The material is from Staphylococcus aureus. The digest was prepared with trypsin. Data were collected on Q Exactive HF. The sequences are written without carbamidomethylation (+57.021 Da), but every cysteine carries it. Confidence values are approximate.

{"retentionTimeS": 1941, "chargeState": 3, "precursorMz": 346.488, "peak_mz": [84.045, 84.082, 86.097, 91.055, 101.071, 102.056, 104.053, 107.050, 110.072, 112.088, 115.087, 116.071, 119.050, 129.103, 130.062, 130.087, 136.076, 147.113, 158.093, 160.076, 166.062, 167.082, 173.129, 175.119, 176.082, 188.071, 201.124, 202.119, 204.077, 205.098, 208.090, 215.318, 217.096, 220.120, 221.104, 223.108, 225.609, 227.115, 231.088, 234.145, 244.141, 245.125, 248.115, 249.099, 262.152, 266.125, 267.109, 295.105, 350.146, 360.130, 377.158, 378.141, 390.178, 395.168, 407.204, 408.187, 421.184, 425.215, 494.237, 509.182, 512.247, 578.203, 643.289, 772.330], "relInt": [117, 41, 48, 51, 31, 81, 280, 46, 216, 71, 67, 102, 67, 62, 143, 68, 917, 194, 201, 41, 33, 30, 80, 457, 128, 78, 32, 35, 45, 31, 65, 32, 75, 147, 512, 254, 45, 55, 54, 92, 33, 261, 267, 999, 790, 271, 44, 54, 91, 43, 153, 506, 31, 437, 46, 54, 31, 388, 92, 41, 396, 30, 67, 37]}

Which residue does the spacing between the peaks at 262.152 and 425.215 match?
The gap is 163.063, which matches tyrosine (Y), residue mass 163.063.

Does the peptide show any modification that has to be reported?
None to report.

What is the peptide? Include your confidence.
QHEMSYSR
How sure: 0.99

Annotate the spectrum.
m/z 249.10: b2-NH3
m/z 136.08: Imm-Y
m/z 262.15: y2
m/z 378.14: b3-NH3
m/z 175.12: y1
m/z 395.17: b3
m/z 512.25: y4
m/z 425.22: y3
m/z 104.05: Imm-M
m/z 266.13: b2
m/z 248.12: b2-H2O
m/z 245.13: y2-NH3
m/z 110.07: Imm-H
m/z 158.09: y1-NH3
m/z 377.16: b3-H2O
m/z 84.05: Imm-E-H2O
m/z 494.24: y4-H2O
m/z 102.06: Imm-E
m/z 112.09: Imm-R-NH3
m/z 643.29: y5
m/z 408.19: y3-NH3
m/z 407.20: y3-H2O
m/z 267.11: int. HE
m/z 509.18: b4-NH3
m/z 772.33: y6
m/z 244.14: y2-H2O
m/z 101.07: a1

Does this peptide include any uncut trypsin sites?
Missed cleavages: none.

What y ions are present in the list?
y1, y2, y3, y4, y5 and y6.